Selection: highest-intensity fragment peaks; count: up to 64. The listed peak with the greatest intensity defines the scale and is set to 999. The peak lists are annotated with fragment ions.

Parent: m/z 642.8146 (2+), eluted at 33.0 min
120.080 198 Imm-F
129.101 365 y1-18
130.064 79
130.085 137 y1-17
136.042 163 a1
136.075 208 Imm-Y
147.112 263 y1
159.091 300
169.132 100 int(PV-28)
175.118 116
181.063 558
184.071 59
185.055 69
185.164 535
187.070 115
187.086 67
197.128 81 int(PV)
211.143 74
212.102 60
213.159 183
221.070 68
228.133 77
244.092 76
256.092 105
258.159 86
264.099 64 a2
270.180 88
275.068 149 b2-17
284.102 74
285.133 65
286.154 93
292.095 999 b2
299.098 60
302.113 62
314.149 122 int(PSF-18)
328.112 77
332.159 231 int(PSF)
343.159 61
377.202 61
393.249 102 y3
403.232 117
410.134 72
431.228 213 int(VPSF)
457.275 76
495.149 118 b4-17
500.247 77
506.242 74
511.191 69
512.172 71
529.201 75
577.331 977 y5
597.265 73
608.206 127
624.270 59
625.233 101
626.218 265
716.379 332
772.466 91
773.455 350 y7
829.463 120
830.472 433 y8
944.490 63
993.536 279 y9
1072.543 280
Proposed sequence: M(diox)QYGPVPSFVK 0.85; else anything else 0.15
PTMs: dioxidation on M1
Elemental formula: C59H89N13O17S
Calculated monoisotopic mass: 1283.6220 Da
Precursor mass error: -5.7 ppm
Share of listed intensity explained: 51%
Bond coverage: 6 of 10
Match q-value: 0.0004
From protein: Antitoxin SocA-like Panacea domain-containing protein (Fjoh_3615, A5FDU0)
Organism: Flavobacterium johnsoniae
Measured neutral mass: 1283.615 Da
Residues the ladder does not order: M1-Q2, P5-V6, P7-S8, F9-V10

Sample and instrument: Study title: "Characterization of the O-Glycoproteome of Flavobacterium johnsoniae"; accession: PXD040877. Species: Flavobacterium johnsoniae UW101. Sample details: strain: UW101; material: soluble fraction; extract: SDS-PAGE gel bands, trypsin digest. Proteolysis: trypsin. Data were collected on Orbitrap Fusion Lumos.